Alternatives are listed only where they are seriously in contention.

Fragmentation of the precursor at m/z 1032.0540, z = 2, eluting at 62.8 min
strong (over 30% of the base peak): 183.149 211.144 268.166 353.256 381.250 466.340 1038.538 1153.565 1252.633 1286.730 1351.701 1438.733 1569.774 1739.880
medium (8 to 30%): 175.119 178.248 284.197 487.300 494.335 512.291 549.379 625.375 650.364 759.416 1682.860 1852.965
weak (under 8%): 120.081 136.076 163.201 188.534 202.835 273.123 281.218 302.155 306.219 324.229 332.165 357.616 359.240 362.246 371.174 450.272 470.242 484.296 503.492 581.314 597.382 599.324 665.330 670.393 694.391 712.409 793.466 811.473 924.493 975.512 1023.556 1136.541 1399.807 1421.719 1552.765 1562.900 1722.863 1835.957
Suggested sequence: LPIGLM(+15.99)SVVDN(-17.03)FKYQALR
Reliability: 70%
Observed mass: 2062.093 Da
Interpreted peaks:
m/z 381.250: b4
m/z 1569.774: y13
m/z 183.149: a2
m/z 211.144: b2
m/z 1739.880: y15
m/z 353.256: a4
m/z 268.166: internal PIG
m/z 466.340: a5
m/z 1852.965: y16
m/z 494.335: b5
m/z 175.119: y1
m/z 1682.860: y14
m/z 650.364: y5
m/z 487.300: y4
m/z 284.197: internal IGL
m/z 324.229: b3
m/z 306.219: b3-18
m/z 975.512: y17^2
m/z 1722.863: y15-17
m/z 136.076: imm(Y)
m/z 359.240: y3
m/z 120.081: imm(F)

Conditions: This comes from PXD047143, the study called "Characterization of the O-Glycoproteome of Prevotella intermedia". Source species: Prevotella intermedia ATCC 25611 = DSM 20706. Recorded for this sample: strain: ATCC 25611. Proteins were cut into peptides with trypsin. Instrument of acquisition: Orbitrap Fusion Lumos.